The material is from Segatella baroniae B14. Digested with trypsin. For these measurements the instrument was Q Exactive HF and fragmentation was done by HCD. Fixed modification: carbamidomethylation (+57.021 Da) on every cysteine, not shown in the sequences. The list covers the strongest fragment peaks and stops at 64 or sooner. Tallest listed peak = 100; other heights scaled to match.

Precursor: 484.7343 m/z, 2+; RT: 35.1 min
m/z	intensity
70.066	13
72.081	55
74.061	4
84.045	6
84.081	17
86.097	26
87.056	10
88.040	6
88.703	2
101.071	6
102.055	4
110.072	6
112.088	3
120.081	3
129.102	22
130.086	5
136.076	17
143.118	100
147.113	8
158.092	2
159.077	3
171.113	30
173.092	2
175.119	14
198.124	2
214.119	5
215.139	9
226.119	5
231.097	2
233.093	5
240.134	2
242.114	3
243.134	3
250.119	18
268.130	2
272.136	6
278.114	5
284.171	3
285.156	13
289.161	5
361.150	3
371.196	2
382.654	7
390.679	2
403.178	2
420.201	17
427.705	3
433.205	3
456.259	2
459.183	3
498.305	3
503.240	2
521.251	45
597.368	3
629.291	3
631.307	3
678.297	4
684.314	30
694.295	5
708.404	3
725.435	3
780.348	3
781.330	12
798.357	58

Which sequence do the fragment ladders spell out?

Taking the precursor at m/z 484.7343 with its charge of 2+, we get a neutral mass of 967.454 Da.

y series | from C-terminus | start H2O + H+ (19.018):
y1 175.119: +156.101 = R
y2 289.161: +114.042 = N
y3 420.201: +131.040 = M
y4 521.251: +101.050 = T
y5 684.314: +163.063 = Y
y6 798.357: +114.043 = N
Going from the last y ion to the whole peptide (MH+): 170.10 = a gap consistent with A + V, or G + L/I

b fragments, read from the N-terminus, starting with one proton (1.007):
b2 171.113: +170.106 = a gap consistent with A + V, or G + L/I
b3 285.156: +114.043 = N

So far the sequence reads (170.106 Da)NYTMNR, with masses in place of the unread parts.

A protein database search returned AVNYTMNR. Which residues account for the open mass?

Gap 170.106 -> AV (170.106)
Whole peptide: calculated 967.455 Da, measured 967.454.

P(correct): 0.99
Labelled peaks: 72.081 -> V immonium, 74.061 -> T immonium, 87.056 -> N immonium, 112.088 -> R-NH3 immonium, 136.076 -> Y immonium, 143.118 -> a2, 158.092 -> y1-NH3, 171.113 -> b2, 175.119 -> y1, 214.119 -> internal-VN, 250.119 -> internal-NY-CO, 268.130 -> b3-NH3, 272.136 -> y2-NH3, 278.114 -> internal-NY, 285.156 -> b3, 289.161 -> y2, 390.679 -> y6-H2O 2+, 403.178 -> y3-NH3, 420.201 -> y3, 503.240 -> y4-H2O, 521.251 -> y4, 684.314 -> y5, 780.348 -> y6-H2O, 781.330 -> y6-NH3, 798.357 -> y6